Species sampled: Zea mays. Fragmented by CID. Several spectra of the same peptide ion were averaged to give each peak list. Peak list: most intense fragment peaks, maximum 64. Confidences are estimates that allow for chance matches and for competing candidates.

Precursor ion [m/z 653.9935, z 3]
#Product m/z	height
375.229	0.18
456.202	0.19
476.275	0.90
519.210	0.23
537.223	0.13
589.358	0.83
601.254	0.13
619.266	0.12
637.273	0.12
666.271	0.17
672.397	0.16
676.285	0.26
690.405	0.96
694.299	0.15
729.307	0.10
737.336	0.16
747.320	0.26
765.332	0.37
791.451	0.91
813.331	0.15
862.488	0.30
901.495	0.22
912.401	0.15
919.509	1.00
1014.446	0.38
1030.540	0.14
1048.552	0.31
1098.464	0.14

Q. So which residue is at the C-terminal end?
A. Arginine, symbol R.

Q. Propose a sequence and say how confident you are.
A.
1. EVSGTYGAFEGATTLTSLR, 99%

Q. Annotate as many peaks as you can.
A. 919.51 -> y9 | 690.41 -> y6 | 791.45 -> y7 | 476.28 -> y4 | 589.36 -> y5 | 765.33 -> b8 | 1048.55 -> y10 | 862.49 -> y8 | 676.29 -> b7-18 | 747.32 -> b8-18 | 901.50 -> y9-18 | 456.20 -> b5-18 | 375.23 -> y3 | 672.40 -> y6-18 | 737.34 -> a8 | 912.40 -> b9 | 694.30 -> b7 | 1030.54 -> y10-18 | 1098.46 -> b11 | 637.27 -> b6 | 619.27 -> b6-18